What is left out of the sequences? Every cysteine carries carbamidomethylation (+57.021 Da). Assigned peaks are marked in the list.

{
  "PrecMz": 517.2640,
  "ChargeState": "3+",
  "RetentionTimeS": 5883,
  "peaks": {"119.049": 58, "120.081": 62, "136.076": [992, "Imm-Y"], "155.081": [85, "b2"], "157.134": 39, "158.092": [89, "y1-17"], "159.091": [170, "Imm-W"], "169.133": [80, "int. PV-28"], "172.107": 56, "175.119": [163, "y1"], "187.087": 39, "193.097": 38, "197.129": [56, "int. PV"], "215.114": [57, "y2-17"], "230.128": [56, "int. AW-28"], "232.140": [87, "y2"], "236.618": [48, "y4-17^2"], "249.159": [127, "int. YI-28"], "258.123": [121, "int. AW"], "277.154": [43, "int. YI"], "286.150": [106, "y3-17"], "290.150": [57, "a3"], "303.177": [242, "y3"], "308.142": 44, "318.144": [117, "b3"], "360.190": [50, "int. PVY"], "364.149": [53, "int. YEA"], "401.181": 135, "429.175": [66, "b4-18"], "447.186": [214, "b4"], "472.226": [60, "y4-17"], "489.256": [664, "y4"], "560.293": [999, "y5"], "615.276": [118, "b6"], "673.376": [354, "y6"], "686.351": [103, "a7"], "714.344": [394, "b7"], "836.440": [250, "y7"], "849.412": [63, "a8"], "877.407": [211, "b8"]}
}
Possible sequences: {"PGYEAPVYIAWAGR": "confident"}
Modified residues: none
Elemental formula: C74H104N18O19
Calculated mass: 1548.7725 Da
Precursor mass error: -1.5 ppm
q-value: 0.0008
Species: Streptococcus mutans
Order taken from the database: P1-G2, A5-P6

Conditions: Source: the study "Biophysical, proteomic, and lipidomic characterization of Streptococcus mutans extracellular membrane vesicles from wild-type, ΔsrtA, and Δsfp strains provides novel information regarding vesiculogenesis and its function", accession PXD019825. Sample source (organism): Streptococcus mutans serotype C. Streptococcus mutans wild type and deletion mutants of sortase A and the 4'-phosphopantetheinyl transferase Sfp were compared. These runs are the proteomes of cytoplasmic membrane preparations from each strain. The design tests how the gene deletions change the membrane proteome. Conditions of this sample: material: cytoplasmic membrane; medium: Terleckyj defined medium; genotype: wild type. The digest was prepared with trypsin. Spectrometer: Q Exactive HF.